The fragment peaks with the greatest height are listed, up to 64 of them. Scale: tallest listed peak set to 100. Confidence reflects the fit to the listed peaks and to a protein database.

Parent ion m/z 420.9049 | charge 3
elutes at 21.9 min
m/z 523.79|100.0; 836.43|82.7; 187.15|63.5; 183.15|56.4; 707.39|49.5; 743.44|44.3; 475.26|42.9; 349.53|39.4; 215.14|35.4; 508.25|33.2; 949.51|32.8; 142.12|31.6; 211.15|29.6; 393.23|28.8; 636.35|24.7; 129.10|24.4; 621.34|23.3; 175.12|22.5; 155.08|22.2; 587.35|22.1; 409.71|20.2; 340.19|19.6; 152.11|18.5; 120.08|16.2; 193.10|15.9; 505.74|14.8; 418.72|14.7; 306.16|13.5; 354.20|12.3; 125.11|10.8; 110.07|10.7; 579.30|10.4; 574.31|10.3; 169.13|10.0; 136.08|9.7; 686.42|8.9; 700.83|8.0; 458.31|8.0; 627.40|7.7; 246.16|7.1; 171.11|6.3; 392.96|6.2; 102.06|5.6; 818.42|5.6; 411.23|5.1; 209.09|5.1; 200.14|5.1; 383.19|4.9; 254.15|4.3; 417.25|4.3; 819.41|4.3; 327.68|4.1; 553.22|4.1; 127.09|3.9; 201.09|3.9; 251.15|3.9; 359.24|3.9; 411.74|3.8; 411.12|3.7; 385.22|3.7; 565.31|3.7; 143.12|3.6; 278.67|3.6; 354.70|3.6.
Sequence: LTPLEAKDFAR
Conf.: near certain
Other contenders: -
Mods: none; Matched intensity: 66%; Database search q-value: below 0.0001; Observed mass: 1259.693 Da
Fragment assignments:
m/z 523.79|100.0 (y9++); 836.43|82.7 (y7+); 187.15|63.5 (a2+); 183.15|56.4 (internal PL-CO); 707.39|49.5 (y6+); 743.44|44.3 (none); 475.26|42.9 (y8++); 349.53|39.4 (y9+++); 215.14|35.4 (b2+); 508.25|33.2 (y4+); 949.51|32.8 (y8+); 142.12|31.6 (none); 211.15|29.6 (internal PL); 393.23|28.8 (y3+); 636.35|24.7 (y5+); 129.10|24.4 (none); 621.34|23.3 (none); 175.12|22.5 (y1+); 155.08|22.2 (none); 587.35|22.1 (none); 409.71|20.2 (y7-H2O++); 340.19|19.6 (internal PLE); 152.11|18.5 (none); 120.08|16.2 (immonium F); 193.10|15.9 (none); 505.74|14.8 (none); 418.72|14.7 (y7++); 306.16|13.5 (none); 354.20|12.3 (y6++); 125.11|10.8 (none); 110.07|10.7 (none); 579.30|10.4 (none); 574.31|10.3 (y10++); 169.13|10.0 (none); 136.08|9.7 (none); 686.42|8.9 (none); 700.83|8.0 (none); 458.31|8.0 (none); 627.40|7.7 (none); 246.16|7.1 (y2+); 171.11|6.3 (none); 392.96|6.2 (none); 102.06|5.6 (immonium E); 818.42|5.6 (y7-H2O+); 411.23|5.1 (internal PLEA); 209.09|5.1 (none); 200.14|5.1 (internal AK); 383.19|4.9 (none); 254.15|4.3 (none); 417.25|4.3 (none); 819.41|4.3 (none); 327.68|4.1 (none); 553.22|4.1 (none); 127.09|3.9 (none); 201.09|3.9 (internal EA); 251.15|3.9 (none); 359.24|3.9 (none); 411.74|3.8 (none); 411.12|3.7 (none); 385.22|3.7 (none); 565.31|3.7 (y10-H2O++); 143.12|3.6 (none); 278.67|3.6 (none); 354.70|3.6 (none).

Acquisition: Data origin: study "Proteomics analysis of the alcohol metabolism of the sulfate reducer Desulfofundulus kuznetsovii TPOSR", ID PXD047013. This sample is of Desulfofundulus sp. TPOSR origin. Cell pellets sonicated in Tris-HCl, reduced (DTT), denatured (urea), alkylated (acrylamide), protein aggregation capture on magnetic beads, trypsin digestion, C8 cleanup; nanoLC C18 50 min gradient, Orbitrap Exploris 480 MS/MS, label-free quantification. Experimental condition: strain: TPOSR (DSM 110707); genome: GCF_011393055.1; material: cells; treatment: lactate (20 mM) as electron donor; time: mid-exponential phase. Digestion of the proteins employed trypsin. The measurements used Orbitrap Exploris 480 as the mass spectrometer and HCD for fragmentation.